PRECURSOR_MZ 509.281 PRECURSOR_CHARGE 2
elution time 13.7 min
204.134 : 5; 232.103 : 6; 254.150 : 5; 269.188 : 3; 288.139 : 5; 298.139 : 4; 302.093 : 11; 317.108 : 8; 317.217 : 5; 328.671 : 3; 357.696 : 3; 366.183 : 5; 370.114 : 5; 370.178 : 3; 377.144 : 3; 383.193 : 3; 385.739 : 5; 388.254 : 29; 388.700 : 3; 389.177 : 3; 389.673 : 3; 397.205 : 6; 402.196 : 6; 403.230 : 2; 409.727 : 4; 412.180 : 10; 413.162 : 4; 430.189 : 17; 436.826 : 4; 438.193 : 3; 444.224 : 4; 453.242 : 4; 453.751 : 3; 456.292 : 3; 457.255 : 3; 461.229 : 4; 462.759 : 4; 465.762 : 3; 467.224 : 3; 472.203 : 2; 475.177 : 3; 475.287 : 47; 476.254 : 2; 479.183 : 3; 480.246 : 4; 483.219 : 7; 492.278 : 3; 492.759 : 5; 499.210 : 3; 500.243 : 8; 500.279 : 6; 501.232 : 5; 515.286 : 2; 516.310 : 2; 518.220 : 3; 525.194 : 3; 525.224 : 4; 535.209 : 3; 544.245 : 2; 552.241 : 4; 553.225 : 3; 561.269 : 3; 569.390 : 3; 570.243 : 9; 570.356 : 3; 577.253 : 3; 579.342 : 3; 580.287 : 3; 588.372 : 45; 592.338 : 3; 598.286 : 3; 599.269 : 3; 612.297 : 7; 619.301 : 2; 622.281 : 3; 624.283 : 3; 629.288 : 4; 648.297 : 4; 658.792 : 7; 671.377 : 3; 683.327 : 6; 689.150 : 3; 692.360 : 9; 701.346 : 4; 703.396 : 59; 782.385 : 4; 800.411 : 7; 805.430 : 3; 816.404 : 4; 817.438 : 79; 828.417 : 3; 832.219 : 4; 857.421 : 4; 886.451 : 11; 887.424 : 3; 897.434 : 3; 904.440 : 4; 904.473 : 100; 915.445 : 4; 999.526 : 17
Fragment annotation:
y2+: 204.134
y3+: 317.217
y4+: 388.254
y5+: 475.287
y6+: 588.372
y7+: 703.396
y8+: 817.438
y9+: 904.473
b4+: 430.189
b7+: 701.346
y6-H2O+: 570.356
y8-NH3+: 800.411
y9-H2O+: 886.451
y9-NH3++: 444.224
b3-NH3+: 298.139
b4-H2O+: 412.180
b4-NH3+: 413.162
b6-H2O+: 612.297
b7-H2O+: 683.327
a4+: 402.196
prec-H2O++: 500.279
int SND: 317.108
Peptide matches:
1) LSNDLSALGK, 99%
Chemical formula: C43H76N12O16 | Intensity explained: 60% | Bond coverage: 8 of 9 | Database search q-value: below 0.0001 | Source protein: UDP-N-acetylmuramate (Amuc_0681, B2UPY3) | Residues: 405-414 | Species: Akkermansia muciniphila | Observed mass: 1016.547 Da

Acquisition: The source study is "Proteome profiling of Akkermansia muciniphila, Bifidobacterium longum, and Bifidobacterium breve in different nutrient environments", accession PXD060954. Source organism: Akkermansia muciniphila ATCC BAA-835. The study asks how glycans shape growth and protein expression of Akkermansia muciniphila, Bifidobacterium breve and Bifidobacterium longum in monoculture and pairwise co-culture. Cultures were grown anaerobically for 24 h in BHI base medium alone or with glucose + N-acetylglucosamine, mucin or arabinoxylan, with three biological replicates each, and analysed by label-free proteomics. Sample details: strain: ATCC BAA-835; treatment: monoculture; medium: BHI base medium; material: cell pellet; time: 24 h. The proteins were cleaved with trypsin. The peptides were measured on timsTOF Pro.